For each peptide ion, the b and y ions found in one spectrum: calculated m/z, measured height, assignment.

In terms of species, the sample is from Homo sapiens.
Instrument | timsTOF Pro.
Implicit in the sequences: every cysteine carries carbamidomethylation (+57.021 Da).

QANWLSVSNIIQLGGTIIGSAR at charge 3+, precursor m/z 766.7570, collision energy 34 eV
add_peak(333.188, 34) y3
add_peak(390.210, 100) y4
add_peak(472.780, 90) y10++
add_peak(503.294, 70) y5
add_peak(593.351, 50) y12++
add_peak(613.309, 45) b5
add_peak(616.378, 26) y6
add_peak(700.341, 63) b6
add_peak(706.915, 59) y14++
add_peak(717.425, 45) y7
add_peak(774.447, 22) y8
add_peak(799.410, 24) b7
add_peak(831.468, 83) y9
add_peak(944.552, 49) y10
add_peak(1000.485, 53) b9
add_peak(1072.611, 9) y11
add_peak(1113.569, 9) b10
add_peak(1185.695, 9) y12
add_peak(1226.653, 9) b11

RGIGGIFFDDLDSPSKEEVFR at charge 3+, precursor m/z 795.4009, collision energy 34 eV
add_peak(384.235, 51) b4
add_peak(496.264, 51) y8++
add_peak(539.780, 85) y9++
add_peak(554.341, 59) b6
add_peak(597.293, 81) y10++
add_peak(653.825, 40) b12++
add_peak(653.836, 45) y11++
add_peak(679.341, 69) y5
add_peak(701.409, 58) b7
add_peak(789.383, 100) b15++
add_peak(894.468, 47) y7
add_peak(963.505, 11) b9
add_peak(982.473, 32) b18++
add_peak(991.521, 23) y8
add_peak(1078.532, 22) b10
add_peak(1078.553, 25) y9
add_peak(1105.542, 25) b20++
add_peak(1191.616, 52) b11
add_peak(1306.643, 10) b12
add_peak(1306.664, 25) y11
add_peak(1536.718, 36) y13

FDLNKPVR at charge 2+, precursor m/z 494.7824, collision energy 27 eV
add_peak(263.103, 98) b2
add_peak(371.240, 93) y3
add_peak(376.187, 100) b3
add_peak(499.335, 48) y4
add_peak(613.378, 88) y5
add_peak(726.462, 52) y6
add_peak(814.446, 40) b7
add_peak(841.489, 97) y7

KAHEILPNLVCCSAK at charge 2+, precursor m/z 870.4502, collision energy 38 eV
add_peak(466.241, 60) b4
add_peak(579.325, 88) b5
add_peak(625.243, 61) y5
add_peak(692.409, 43) b6
add_peak(789.462, 38) b7
add_peak(951.439, 100) y8
add_peak(1016.589, 14) b9
add_peak(1048.491, 14) y9
add_peak(1115.657, 62) b10
add_peak(1161.575, 61) y10
add_peak(1274.660, 53) y11
add_peak(1403.702, 12) y12

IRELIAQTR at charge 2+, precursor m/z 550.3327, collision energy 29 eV
add_peak(175.119, 100) y1
add_peak(399.235, 44) b3
add_peak(404.225, 53) y3
add_peak(475.262, 53) y4
add_peak(512.319, 52) b4
add_peak(588.346, 26) y5
add_peak(625.403, 52) b5
add_peak(696.440, 24) b6
add_peak(701.430, 71) y6
add_peak(824.499, 36) b7
add_peak(830.473, 10) y7
add_peak(925.547, 13) b8

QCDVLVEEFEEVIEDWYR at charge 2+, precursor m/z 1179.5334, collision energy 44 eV
add_peak(503.192, 89) b4
add_peak(616.276, 100) b5
add_peak(715.344, 61) b6
add_peak(768.331, 41) y5
add_peak(844.387, 54) b7
add_peak(881.415, 44) y6
add_peak(1109.526, 46) y8
add_peak(1238.569, 51) y9
add_peak(1378.583, 16) b11
add_peak(1514.680, 33) y11
add_peak(1643.722, 38) y12

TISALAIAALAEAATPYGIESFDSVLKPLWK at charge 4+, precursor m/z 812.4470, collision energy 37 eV
add_peak(373.208, 14) b4
add_peak(543.321, 14) y9++
add_peak(543.329, 71) y4
add_peak(557.329, 42) b6
add_peak(670.413, 79) b7
add_peak(671.424, 12) y5
add_peak(812.488, 15) b9
add_peak(940.004, 27) y16++
add_peak(970.608, 15) y8
add_peak(990.527, 100) y17++
add_peak(1026.046, 56) y18++
add_peak(1061.565, 36) y19++
add_peak(1085.635, 64) y9
add_peak(1126.086, 51) y20++
add_peak(1161.604, 41) y21++
add_peak(1232.704, 48) y10
add_peak(1289.184, 85) y24++
add_peak(1319.736, 29) y11
add_peak(1448.778, 14) y12

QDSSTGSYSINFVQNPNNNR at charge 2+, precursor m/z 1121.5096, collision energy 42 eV
add_peak(614.300, 52) y5
add_peak(728.343, 25) y6
add_peak(856.402, 100) y7
add_peak(955.470, 93) y8
add_peak(1102.539, 73) y9
add_peak(1216.582, 80) y10
add_peak(1416.698, 55) y12
add_peak(1514.676, 20) b14
add_peak(1579.761, 84) y13

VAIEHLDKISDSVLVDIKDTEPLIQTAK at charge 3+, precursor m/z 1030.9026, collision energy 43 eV
add_peak(447.256, 100) y4
add_peak(550.298, 78) b5
add_peak(560.340, 21) y5
add_peak(663.382, 57) b6
add_peak(673.424, 11) y6
add_peak(760.920, 58) b14++
add_peak(770.477, 49) y7
add_peak(810.454, 23) b15++
add_peak(867.967, 11) b16++
add_peak(906.504, 22) b8
add_peak(988.557, 68) b18++
add_peak(1000.567, 48) y9
add_peak(1036.560, 9) y19++
add_peak(1115.594, 43) y10
add_peak(1157.149, 22) y21++
add_peak(1243.689, 21) y11
add_peak(1271.205, 11) y23++
add_peak(1386.755, 38) b25++
add_peak(1407.748, 9) b13
add_peak(1520.832, 23) b14

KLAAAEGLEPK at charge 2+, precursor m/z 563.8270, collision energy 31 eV
add_peak(244.166, 56) y2
add_peak(373.208, 48) y3
add_peak(455.298, 70) b5
add_peak(543.314, 65) y5
add_peak(584.340, 56) b6
add_peak(641.362, 51) b7
add_peak(672.356, 58) y6
add_peak(743.393, 10) y7
add_peak(754.446, 47) b8
add_peak(814.430, 62) y8
add_peak(883.488, 22) b9
add_peak(885.468, 98) y9
add_peak(998.552, 100) y10

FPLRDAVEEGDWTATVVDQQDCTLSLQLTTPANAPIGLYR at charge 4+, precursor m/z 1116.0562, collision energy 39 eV
add_peak(508.288, 24) y4
add_peak(529.269, 36) b9++
add_peak(536.301, 100) y10++
add_peak(693.891, 56) y13++
add_peak(718.425, 52) y6
add_peak(789.462, 24) y7
add_peak(799.446, 76) b7
add_peak(844.899, 66) b15++
add_peak(1001.481, 84) b18++
add_peak(1071.595, 52) y10
add_peak(1172.642, 25) y11
add_peak(1273.690, 44) y12
add_peak(1386.774, 50) y13
add_peak(1415.659, 30) b12
add_peak(1514.833, 25) y14
add_peak(1516.707, 36) b13

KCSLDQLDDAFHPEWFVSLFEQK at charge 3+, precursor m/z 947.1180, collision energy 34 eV
add_peak(592.311, 76) y9++
add_peak(715.822, 65) b12++
add_peak(828.870, 72) b14++
add_peak(850.467, 100) y7
add_peak(960.445, 56) b8
add_peak(1283.091, 33) b21++
add_peak(1293.578, 63) b11
add_peak(1356.126, 34) y22++
add_peak(1409.710, 88) y11
add_peak(1430.637, 26) b12